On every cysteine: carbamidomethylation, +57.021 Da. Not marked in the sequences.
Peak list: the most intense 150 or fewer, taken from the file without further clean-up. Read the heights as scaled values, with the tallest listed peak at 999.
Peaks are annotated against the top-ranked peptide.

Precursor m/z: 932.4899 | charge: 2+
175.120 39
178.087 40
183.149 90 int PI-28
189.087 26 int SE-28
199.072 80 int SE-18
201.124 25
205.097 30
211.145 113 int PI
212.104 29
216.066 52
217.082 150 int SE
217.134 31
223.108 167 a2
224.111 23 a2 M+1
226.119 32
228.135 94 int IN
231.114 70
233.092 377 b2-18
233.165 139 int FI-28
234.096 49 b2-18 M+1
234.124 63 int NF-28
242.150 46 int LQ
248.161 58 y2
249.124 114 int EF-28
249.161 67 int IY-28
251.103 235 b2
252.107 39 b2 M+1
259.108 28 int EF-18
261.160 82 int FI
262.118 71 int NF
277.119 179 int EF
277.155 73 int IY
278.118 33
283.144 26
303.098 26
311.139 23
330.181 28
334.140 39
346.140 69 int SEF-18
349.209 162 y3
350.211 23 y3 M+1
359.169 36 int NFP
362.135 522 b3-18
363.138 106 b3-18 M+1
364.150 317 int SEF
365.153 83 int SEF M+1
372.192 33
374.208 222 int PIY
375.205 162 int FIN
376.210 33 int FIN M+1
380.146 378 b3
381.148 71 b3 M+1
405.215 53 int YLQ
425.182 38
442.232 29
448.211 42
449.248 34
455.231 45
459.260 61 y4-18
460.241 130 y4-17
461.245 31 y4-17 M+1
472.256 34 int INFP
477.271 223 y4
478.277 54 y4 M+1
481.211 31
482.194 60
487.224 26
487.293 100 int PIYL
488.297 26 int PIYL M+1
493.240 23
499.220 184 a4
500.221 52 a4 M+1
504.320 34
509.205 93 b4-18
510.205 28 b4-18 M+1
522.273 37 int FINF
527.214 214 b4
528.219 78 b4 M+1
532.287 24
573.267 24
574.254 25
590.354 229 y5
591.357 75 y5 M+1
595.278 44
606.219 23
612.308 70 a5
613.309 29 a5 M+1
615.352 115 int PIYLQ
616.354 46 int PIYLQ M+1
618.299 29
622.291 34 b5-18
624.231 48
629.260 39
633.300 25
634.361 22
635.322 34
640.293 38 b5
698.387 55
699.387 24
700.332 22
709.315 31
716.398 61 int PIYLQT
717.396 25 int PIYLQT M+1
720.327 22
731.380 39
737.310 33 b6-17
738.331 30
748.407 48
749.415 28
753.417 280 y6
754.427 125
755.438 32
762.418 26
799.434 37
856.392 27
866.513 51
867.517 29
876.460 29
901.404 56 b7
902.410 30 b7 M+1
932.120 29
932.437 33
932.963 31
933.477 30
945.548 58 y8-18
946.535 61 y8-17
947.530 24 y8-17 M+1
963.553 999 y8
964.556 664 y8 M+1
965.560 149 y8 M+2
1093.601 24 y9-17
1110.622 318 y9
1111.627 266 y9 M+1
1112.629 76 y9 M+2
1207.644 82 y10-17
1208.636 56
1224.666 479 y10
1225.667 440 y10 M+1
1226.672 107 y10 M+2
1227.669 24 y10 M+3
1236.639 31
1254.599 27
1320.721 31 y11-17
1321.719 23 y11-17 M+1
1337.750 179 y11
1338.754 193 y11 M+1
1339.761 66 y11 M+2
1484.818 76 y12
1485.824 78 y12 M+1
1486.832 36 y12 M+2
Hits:
#1 YSEFINFPIYLQTTK (confidence 0.99)
Monoisotopic mass: 1862.9455 Da; Precursor error: +10.6 ppm; Bonds covered: 11 of 14; Neutral mass: 1862.965 Da; Stretches of unproven order: Y1-S2, P8-I9, T14-K15

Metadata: The proteins were cleaved with trypsin. MS instrument: Q Exactive.